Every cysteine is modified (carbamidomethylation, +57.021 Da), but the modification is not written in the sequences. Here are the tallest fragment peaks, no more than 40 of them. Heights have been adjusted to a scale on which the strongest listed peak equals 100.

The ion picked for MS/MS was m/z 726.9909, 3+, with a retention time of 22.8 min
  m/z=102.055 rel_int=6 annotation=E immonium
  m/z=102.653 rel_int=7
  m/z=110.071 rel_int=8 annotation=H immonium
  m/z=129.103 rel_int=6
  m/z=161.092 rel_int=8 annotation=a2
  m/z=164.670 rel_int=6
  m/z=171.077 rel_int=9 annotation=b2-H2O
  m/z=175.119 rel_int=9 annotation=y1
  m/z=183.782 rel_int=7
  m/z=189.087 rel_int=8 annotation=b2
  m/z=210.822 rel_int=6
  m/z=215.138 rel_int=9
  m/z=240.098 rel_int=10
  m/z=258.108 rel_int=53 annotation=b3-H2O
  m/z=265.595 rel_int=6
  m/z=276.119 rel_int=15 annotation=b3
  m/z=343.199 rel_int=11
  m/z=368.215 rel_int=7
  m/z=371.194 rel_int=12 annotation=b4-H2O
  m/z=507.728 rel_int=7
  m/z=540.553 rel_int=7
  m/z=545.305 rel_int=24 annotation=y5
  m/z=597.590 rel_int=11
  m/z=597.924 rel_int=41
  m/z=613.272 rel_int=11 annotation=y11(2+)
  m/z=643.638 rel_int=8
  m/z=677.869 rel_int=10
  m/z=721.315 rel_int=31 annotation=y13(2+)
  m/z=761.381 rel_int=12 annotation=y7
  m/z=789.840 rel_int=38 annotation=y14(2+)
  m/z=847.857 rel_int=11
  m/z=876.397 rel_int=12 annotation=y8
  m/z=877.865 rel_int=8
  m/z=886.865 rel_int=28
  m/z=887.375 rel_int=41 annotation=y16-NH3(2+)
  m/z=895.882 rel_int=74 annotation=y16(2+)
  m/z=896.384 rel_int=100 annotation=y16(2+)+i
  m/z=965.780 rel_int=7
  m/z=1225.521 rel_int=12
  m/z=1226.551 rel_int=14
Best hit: TSSLPN[+0.9840]HSEPDHDTDAGLER
Confidence: 0.99
Elemental formula: C88H135N27O38; Calculated mass: 2177.9461 Da; Protein match: Protein virilizer homolog (VIRMA, Q69YN4); Order not fixed by the main ion series: T1-S2, P5-N6, S8-E9, P10-H12, T14-D15, A16-E19

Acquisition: The material is from Homo sapiens. Sample conditions: method: Q Exactive, LC-MS/MS. Protein digestion was performed with trypsin. Fragmentation type: HCD.